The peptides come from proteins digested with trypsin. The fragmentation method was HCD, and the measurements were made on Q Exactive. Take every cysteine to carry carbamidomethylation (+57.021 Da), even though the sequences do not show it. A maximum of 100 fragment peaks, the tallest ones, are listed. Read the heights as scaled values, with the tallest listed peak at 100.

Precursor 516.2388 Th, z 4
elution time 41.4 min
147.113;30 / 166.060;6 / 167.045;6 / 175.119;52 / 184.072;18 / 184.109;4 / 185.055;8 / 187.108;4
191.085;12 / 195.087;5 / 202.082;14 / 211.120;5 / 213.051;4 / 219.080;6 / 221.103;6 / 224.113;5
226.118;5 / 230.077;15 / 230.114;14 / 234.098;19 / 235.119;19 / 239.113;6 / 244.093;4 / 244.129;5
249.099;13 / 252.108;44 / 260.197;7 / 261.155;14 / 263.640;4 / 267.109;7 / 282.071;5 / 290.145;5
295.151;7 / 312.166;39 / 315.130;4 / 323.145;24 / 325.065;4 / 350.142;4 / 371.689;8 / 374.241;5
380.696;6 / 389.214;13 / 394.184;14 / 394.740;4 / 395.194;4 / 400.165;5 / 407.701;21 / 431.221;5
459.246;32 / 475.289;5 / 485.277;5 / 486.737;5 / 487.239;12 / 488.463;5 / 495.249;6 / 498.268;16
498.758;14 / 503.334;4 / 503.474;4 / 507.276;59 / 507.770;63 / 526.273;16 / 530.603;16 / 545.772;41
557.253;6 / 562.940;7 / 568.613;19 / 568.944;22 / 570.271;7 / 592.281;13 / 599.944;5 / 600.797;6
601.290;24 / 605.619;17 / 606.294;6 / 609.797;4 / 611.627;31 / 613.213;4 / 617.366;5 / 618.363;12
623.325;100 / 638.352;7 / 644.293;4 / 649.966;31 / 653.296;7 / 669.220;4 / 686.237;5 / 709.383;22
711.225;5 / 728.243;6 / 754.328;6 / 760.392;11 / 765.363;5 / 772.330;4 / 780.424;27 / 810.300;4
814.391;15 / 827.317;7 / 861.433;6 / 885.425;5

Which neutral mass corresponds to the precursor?
Result 2060.926 Da; calc: (m/z − 1.00728) × 4.

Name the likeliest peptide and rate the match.
NDEDRDVQTQTHPHVDR
Conf.: 99%
Close rivals: none found

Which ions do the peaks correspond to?
y5+ (623.33), y1+ (175.12), y9++ (545.77), y5++ (312.17), y15+++ (611.63), y16+++ (649.97), y10-NH3++ (601.29), y14+++ isotope (568.94), y14+++ (568.61), y4+ (526.27), b2+ (230.08), a2+ (202.08), y3+ (389.21), y6-H2O++ (371.69), b7-NH3+ (827.32), y7+ (861.43), y6++ (380.70), y8++ (495.25), b6-NH3+ (728.24), y5-NH3+ (606.29), y10-H2O++ (600.80), y8-NH3++ (486.74), y7++ (431.22), y2+ (290.15), y4++ (263.64), y10++ (609.80), b2-NH3+ (213.05)

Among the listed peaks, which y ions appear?
y1, y2, y3, y4, y5, y6, y7, y8, y9, y10, y14, y15 and y16.

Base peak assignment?
At m/z 623.325: y5+, corresponding to the last 5 residues (PHVDR), charge 1+.

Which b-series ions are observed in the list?
b2.

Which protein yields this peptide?
Coatomer subunit delta (TRIADDRAFT_61957, B3SCF9, Trichoplax adhaerens), residues 358 to 374.